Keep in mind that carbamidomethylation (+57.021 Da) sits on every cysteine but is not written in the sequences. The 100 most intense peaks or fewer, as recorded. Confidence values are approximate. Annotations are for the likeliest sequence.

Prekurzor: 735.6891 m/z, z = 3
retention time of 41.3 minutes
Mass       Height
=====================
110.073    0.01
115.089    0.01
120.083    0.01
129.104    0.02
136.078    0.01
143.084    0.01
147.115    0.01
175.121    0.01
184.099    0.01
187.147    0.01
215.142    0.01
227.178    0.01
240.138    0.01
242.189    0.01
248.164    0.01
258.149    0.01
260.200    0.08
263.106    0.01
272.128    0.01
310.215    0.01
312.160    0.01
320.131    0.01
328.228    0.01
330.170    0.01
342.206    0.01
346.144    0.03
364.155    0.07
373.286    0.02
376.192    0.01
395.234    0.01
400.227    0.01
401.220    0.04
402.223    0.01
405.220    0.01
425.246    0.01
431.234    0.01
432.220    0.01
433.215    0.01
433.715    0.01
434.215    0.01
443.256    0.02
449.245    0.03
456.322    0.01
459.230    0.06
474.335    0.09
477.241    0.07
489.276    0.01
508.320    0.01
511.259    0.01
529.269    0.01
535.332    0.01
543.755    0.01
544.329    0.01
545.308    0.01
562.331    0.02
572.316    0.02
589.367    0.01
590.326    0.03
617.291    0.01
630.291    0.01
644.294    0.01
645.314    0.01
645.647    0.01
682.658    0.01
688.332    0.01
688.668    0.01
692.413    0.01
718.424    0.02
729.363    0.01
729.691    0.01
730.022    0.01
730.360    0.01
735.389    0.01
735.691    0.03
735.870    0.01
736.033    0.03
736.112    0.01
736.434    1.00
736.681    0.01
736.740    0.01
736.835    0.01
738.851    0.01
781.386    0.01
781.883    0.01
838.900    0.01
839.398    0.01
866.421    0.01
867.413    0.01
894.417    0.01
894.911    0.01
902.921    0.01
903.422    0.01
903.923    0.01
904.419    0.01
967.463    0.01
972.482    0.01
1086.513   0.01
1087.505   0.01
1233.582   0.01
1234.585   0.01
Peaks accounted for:
m/z 175.121: y1+ +R
m/z 401.220: y3+ +PE
m/z 630.291: y5+ +ND
m/z 729.363: y6+ +V
m/z 866.421: y7+ +H
m/z 433.715: y7++
m/z 1086.513: y9+ +GY
m/z 543.755: y9++
m/z 1233.582: y10+ +F
m/z 617.291: y10++
m/z 781.386: y14++
m/z 838.900: y15++ +N(deam)
m/z 903.422: y16++ +E
m/z 967.463: y17++ +K
m/z 645.314: y17+++
m/z 688.332: y18+++ +E
m/z 143.084: b2+ +AA
m/z 272.128: b3+ +E
m/z 400.227: b4+ +K
m/z 529.269: b5+ +E
m/z 644.294: b6+ +N(deam)
m/z 972.482: b10+
m/z 738.851: b14++
m/z 902.921: b17++ +VND
m/z 894.417: y16-H2O++
m/z 511.259: b5-H2O+
m/z 115.089: a2+
m/z 735.691: parent+++
m/z 110.073: H immonium
m/z 120.083: F immonium
m/z 136.078: Y immonium
m/z 402.223: y3+ 13C
m/z 434.215: y7++ 13C
m/z 645.647: y17+++ 13C
m/z 688.668: y18+++ 13C
m/z 730.360: y6+ 13C
m/z 781.883: y14++ 13C
m/z 839.398: y15++ 13C
m/z 894.911: y16-H2O++ 13C
m/z 903.923: y16++ 13C
m/z 904.419: y16++ 13C2
m/z 1234.585: y10+ 13C
Proposed peptides:
* AAEKEN(deam)GATVFGYHVNDPER | very high
Elemental formula: C95H141N27O34 | Error: +14.5 ppm | Matched intensity: 12% | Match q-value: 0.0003 | Source protein: Glucose-1-phosphate thymidylyltransferase (rfbA, A0A2R7ZXY9) | Position in protein: 123-142 | Residues whose order the peaks leave open: G7-V10, G12-Y13, N16-D17, P18-E19

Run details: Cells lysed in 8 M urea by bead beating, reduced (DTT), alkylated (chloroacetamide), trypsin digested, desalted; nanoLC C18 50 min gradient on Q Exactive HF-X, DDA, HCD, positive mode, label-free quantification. Recorded for this sample: material: bacterial cells; medium: meat simulation medium; time: exponential growth phase. The proteins underwent trypsin digestion. Note that the data were acquired on Q Exactive HF-X with HCD fragmentation.